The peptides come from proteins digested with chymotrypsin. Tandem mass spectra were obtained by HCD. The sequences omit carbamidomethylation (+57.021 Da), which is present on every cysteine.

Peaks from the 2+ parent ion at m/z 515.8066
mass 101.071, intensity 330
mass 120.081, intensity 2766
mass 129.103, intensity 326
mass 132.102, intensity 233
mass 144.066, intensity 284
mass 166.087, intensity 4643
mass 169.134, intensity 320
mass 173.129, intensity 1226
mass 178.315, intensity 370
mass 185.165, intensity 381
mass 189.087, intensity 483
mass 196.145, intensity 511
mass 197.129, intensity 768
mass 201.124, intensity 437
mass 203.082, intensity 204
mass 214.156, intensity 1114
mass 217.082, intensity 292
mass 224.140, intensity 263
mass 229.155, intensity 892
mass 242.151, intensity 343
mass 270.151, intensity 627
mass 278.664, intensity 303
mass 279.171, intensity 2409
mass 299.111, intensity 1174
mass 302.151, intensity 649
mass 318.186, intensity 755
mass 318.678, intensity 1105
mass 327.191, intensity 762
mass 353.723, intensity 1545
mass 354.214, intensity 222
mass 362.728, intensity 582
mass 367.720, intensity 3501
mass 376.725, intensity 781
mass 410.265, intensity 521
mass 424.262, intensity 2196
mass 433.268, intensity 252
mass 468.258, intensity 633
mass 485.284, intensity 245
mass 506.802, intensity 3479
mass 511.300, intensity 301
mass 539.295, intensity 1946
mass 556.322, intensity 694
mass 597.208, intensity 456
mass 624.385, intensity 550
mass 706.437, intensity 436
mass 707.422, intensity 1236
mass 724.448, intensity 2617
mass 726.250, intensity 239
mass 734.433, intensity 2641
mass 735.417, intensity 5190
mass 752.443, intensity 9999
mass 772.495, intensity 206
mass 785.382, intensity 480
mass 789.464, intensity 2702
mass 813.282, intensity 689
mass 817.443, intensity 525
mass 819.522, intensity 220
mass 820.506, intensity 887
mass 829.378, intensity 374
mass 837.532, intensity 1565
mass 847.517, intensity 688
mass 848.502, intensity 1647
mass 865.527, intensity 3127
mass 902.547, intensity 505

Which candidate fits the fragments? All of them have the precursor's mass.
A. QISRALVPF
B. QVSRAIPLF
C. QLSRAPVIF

QLSRAPVIF, choice C.

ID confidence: 0.99
Identified fragments: 166.09 y1 +F; 279.17 y2 +I; 789.46 y7; 902.55 y8 +L; 242.15 b2 +QL; 485.28 b4 +SR; 556.32 b5 +A; 278.66 b5(2+); 327.19 b6(2+) +P; 752.44 b7 +V; 376.73 b7(2+); 865.53 b8 +I; 433.27 b8(2+); 224.14 b2-18; 468.26 b4-17; 539.30 b5-17; 270.15 b5-17(2+); 318.19 b6-18(2+); 318.68 b6-17(2+); 734.43 b7-18; 735.42 b7-17; 367.72 b7-18(2+); 847.52 b8-18; 848.50 b8-17; 424.26 b8-18(2+); 101.07 a1; 214.16 a2; 724.45 a7; 837.53 a8; 506.80 precursor-18(2+); 169.13 internal-PV-28; 173.13 internal-LS-28; 197.13 internal-PV; 201.12 internal-LS; 120.08 immonium F